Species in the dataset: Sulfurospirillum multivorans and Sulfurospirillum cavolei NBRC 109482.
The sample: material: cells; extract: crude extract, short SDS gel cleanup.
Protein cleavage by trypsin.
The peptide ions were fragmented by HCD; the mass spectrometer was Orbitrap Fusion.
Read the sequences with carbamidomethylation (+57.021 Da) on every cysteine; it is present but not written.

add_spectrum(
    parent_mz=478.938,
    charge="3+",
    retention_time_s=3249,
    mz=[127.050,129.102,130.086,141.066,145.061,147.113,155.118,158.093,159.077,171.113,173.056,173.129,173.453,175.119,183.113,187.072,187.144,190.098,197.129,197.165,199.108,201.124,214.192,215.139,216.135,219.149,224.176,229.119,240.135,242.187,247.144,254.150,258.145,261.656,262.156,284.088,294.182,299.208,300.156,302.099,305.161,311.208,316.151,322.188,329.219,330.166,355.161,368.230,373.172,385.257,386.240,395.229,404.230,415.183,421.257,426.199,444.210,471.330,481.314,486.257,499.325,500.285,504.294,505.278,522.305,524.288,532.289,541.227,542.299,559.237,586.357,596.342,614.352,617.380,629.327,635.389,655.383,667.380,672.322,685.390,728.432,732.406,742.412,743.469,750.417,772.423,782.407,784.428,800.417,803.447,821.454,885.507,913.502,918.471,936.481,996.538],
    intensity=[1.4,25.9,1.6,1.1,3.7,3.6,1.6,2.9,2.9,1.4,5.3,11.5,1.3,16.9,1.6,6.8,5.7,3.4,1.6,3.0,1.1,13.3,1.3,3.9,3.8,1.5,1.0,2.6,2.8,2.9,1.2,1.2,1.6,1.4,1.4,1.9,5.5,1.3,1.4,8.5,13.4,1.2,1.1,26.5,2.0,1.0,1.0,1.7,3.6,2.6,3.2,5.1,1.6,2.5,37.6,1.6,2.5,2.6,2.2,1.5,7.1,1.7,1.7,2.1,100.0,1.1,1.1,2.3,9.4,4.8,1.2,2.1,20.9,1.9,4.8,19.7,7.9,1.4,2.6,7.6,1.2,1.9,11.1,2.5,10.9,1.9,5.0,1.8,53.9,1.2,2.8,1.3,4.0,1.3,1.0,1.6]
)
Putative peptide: KIGSLDADITVFR
Probability correct: 0.99
Molecular formula: C64H107N17O20 | Theoretical neutral mass: 1433.7878 Da | Intensity explained: 76% | Backbone bonds with an ion: 11 of 12 | Taxon: Sulfurospirillum multivorans | Order not fixed by the main ion series: K1-I2
Peaks accounted for:
m/z 175.119: y1 +R
m/z 322.188: y2 +F
m/z 421.257: y3 +V
m/z 522.305: y4 +T
m/z 261.656: y4^2
m/z 635.389: y5 +I
m/z 750.417: y6 +D
m/z 821.454: y7 +A
m/z 936.481: y8 +D
m/z 242.187: b2 +KI
m/z 299.208: b3 +G
m/z 386.240: b4 +S
m/z 499.325: b5 +L
m/z 614.352: b6 +D
m/z 685.390: b7 +A
m/z 800.417: b8 +D
m/z 913.502: b9 +I
m/z 158.093: y1-NH3
m/z 305.161: y2-NH3
m/z 404.230: y3-NH3
m/z 504.294: y4-H2O
m/z 505.278: y4-NH3
m/z 617.380: y5-H2O
m/z 732.406: y6-H2O
m/z 803.447: y7-H2O
m/z 918.471: y8-H2O
m/z 224.176: b2-H2O
m/z 368.230: b4-H2O
m/z 481.314: b5-H2O
m/z 596.342: b6-H2O
m/z 667.380: b7-H2O
m/z 782.407: b8-H2O
m/z 996.538: b10-H2O
m/z 214.192: a2
m/z 471.330: a5
m/z 586.357: a6
m/z 772.423: a8
m/z 885.507: a9
m/z 127.050: int GS-H2O
m/z 145.061: int GS
m/z 159.077: int DA-CO
m/z 171.113: int IG
m/z 173.129: int SL-CO
m/z 183.113: int SL-H2O
m/z 187.072: int DA
m/z 187.144: int IT-CO
m/z 197.129: int IT-H2O
m/z 201.124: int SL
m/z 215.139: int IT
m/z 219.149: int VF-CO
m/z 229.119: int LD
m/z 240.135: int IGS-H2O
m/z 247.144: int VF
m/z 258.145: int IGS
m/z 300.156: int LDA
m/z 316.151: int SLD
m/z 330.166: int DIT
m/z 373.172: int GSLD
Probable co-eluting peptide: DGEIFTFK (2+, m/z 478.74): y1 147.113, b2 173.056, y2 294.182, b3 302.099, y3 395.229, b4 415.183, y4 542.299, y5 655.383, y6 784.428